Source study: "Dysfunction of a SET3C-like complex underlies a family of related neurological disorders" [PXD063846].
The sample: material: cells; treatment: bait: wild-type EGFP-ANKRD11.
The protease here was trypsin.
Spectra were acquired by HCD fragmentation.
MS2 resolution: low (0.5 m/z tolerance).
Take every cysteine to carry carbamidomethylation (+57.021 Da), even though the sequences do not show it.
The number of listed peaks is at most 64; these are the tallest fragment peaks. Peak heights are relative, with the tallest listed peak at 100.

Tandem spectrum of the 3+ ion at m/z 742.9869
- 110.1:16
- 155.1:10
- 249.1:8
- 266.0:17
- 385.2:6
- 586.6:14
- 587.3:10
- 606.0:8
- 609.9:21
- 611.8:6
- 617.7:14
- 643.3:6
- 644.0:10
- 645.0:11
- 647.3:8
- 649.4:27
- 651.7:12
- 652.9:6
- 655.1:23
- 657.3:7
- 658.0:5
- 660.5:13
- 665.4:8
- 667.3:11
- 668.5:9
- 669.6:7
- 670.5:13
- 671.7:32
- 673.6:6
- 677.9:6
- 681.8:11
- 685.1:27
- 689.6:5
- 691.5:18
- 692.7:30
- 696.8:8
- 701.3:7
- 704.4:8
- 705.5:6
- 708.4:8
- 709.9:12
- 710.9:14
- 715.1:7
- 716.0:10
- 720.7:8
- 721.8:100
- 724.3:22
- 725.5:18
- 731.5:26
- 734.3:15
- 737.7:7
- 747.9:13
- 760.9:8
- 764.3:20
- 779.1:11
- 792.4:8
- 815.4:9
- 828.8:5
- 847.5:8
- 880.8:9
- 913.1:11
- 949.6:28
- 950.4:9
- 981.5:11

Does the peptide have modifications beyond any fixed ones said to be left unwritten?
Yes, modified as follows: oxidation on M15.

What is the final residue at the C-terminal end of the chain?
Arginine, R.

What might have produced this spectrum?
HQHMHDRDDLYAEQM(+15.99)ER, probability 98%

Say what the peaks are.
- y5, 708.4
- y13^2+, 847.5
- y14^2+, 913.1
- y15^2+, 981.5
- b2, 266.0
- b9^2+, 586.6
- b2-17, 249.1
- b3-18, 385.2
- b11-18^2+, 716.0
- y12^2+ or y6, 779.1
- H immonium, 110.1